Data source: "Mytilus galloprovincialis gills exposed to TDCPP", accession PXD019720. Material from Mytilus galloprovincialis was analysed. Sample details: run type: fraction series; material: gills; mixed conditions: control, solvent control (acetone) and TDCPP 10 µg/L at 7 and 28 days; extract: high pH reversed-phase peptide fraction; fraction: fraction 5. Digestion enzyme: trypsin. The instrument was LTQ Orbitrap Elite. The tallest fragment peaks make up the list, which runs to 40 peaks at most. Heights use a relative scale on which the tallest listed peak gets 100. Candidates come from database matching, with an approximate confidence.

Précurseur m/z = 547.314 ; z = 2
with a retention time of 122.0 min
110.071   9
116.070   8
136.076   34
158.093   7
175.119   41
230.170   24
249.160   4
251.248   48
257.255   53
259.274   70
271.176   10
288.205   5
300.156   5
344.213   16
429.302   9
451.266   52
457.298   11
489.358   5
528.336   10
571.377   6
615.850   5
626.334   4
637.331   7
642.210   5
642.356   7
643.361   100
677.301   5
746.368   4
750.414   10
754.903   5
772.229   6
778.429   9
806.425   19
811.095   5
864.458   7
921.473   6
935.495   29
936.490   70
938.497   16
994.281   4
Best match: [+229.1629]-NLADYLR [0.98]
Modifications: a TMT 6/10/11-plex tag on the N-terminus; Formula: C46[13C]4H81N12[15N]O14; Precursor neutral mass: 1092.613 Da; Order taken from the database: none
Fragment annotation:
110.071   9 <?>
116.070   8 <?>
136.076   34 <Y immonium>
158.093   7 <y1-NH3>
175.119   41 <y1>
230.170   24 <whole tag>
249.160   4 <?>
251.248   48 <?>
257.255   53 <?>
259.274   70 <?>
271.176   10 <y2-NH3>
288.205   5 <y2>
300.156   5 <int(LAD)>
344.213   16 <b1>
429.302   9 <a2>
451.266   52 <y3>
457.298   11 <b2>
489.358   5 <?>
528.336   10 <b3>
571.377   6 <?>
615.850   5 <?>
626.334   4 <b4-NH3>
637.331   7 <y5>
642.210   5 <?>
642.356   7 <?>
643.361   100 <b4>
677.301   5 <?>
746.368   4 <?>
750.414   10 <y6>
754.903   5 <?>
772.229   6 <?>
778.429   9 <a5>
806.425   19 <b5>
811.095   5 <?>
864.458   7 <?>
921.473   6 <?>
935.495   29 <?>
936.490   70 <?>
938.497   16 <?>
994.281   4 <?>